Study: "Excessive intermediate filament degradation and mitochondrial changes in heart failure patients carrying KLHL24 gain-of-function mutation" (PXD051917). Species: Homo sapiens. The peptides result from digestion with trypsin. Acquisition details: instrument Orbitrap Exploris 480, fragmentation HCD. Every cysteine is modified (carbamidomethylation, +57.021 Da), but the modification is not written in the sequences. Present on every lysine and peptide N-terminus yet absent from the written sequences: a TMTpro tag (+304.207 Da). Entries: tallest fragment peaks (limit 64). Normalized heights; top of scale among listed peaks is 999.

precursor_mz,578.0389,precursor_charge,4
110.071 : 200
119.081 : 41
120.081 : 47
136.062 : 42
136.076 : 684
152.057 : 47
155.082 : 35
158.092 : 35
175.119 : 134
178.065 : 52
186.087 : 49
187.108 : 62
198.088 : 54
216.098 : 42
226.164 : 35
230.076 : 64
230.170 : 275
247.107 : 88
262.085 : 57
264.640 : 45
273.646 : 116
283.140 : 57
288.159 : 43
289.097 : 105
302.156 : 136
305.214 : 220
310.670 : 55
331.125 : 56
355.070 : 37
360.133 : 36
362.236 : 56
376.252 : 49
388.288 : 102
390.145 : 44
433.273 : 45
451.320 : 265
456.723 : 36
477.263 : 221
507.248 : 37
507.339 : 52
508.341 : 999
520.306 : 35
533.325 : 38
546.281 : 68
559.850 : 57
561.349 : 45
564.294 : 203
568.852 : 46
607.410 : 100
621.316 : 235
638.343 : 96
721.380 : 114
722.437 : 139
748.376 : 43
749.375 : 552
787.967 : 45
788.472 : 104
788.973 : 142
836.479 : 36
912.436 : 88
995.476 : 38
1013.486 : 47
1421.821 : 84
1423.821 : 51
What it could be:
1. GDSGQYTCQATNDVGK [0.99]
Mods: only the fixed ones
Molecular formula: C83[13C]14H155N23[15N]4O35S
Share of listed intensity explained: 64%
Source protein: Titin (TTN, Q8WZ42)
Organism: Homo sapiens
Order not fixed by the main ion series: C8-T11
Ion assignments: immonium Y at 136.076; internal GQ-CO at 158.092; internal GQ at 186.087; internal TN-H2O at 198.088; internal TN at 216.098; y_1^2 at 226.164; internal ND at 230.076; internal TC at 262.085; internal CQ at 289.097; tag ion at 305.214; internal TND at 331.125; internal CQA at 360.133; b_1 at 362.236; internal TCQ at 390.145; y_1 at 451.320; b_2 at 477.263; y_2 at 508.341; b_3-H2O at 546.281; b_3 at 564.294; y_3 at 607.410; b_4 at 621.316; a_5 at 721.380; y_4 at 722.437; b_5 at 749.375; y_5 at 836.479; b_6 at 912.436; b_7-H2O at 995.476; b_7 at 1013.486